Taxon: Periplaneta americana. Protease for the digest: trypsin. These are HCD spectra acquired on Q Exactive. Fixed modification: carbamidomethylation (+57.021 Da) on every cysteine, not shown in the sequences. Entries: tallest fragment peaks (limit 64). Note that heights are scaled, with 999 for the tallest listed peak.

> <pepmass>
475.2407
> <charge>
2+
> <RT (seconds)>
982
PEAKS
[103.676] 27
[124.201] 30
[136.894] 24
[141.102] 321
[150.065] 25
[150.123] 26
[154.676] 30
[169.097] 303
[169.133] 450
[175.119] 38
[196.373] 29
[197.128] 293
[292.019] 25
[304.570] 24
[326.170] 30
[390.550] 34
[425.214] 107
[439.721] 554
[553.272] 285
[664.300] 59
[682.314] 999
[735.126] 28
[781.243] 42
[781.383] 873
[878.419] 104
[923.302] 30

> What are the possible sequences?
APVEQYSR - 99%

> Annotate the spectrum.
141.10 = a2, 169.10 = b2, 169.13 = internal PV-CO, 175.12 = y1, 197.13 = internal PV, 326.17 = internal PVE, 425.21 = y3, 439.72 = y7(2+), 553.27 = y4, 664.30 = y5-H2O, 682.31 = y5, 781.38 = y6

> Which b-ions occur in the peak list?
b2.

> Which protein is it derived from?
Transferrin (H2F490), residues 612 to 619.

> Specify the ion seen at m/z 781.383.
m/z 781.383 represents y6, namely the last 6 residues (VEQYSR), charge 1+.